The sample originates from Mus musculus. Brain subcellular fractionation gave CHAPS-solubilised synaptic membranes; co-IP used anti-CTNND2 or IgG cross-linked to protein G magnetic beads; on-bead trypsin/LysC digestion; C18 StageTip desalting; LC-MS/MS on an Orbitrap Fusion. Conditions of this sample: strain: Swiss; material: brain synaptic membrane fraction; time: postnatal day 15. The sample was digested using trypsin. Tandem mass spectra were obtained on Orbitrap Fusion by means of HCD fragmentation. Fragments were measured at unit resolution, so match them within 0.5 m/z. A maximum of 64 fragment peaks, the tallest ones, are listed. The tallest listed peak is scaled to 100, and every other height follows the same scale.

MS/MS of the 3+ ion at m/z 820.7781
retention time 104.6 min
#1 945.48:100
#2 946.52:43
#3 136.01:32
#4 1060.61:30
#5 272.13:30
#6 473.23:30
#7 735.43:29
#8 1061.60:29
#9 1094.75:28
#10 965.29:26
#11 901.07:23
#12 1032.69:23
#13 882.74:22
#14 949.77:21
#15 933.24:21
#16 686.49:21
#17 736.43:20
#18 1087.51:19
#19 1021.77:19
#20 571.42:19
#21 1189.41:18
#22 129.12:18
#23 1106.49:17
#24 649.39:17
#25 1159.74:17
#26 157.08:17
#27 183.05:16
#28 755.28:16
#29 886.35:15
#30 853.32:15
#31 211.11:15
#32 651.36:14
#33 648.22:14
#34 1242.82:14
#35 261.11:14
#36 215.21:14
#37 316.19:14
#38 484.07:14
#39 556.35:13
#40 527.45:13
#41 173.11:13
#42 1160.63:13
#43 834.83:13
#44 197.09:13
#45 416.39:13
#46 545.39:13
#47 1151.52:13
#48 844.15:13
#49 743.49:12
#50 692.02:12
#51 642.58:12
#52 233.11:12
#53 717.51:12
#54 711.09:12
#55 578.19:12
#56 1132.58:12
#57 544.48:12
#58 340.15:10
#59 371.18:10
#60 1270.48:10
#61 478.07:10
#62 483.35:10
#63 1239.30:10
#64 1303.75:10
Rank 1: KELLASLTQCLTVDPLSTSVWR [confident, 99%]
PTMs: none | Molecular formula: C109H182N28O34S | Calculated mass: 2459.3094 Da | Mass error: +1.2 ppm | Share of listed intensity explained: 29% | Bonds covered: 7 of 21 | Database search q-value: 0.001 | Observed mass: 2459.312 Da
Peak assignments:
m/z 648.22: y5
m/z 735.43: y6
m/z 945.48: y8
m/z 1060.61: y9
m/z 1159.74: y10
m/z 371.18: b3
m/z 1087.51: b10
m/z 544.48: b10²⁺
m/z 651.36: b12²⁺
m/z 157.08: y1-H2O
m/z 692.02: b13-H2O²⁺
m/z 642.58: b6 or b12-H2O²⁺
m/z 946.52: y8 M+1
m/z 1160.63: y10 M+1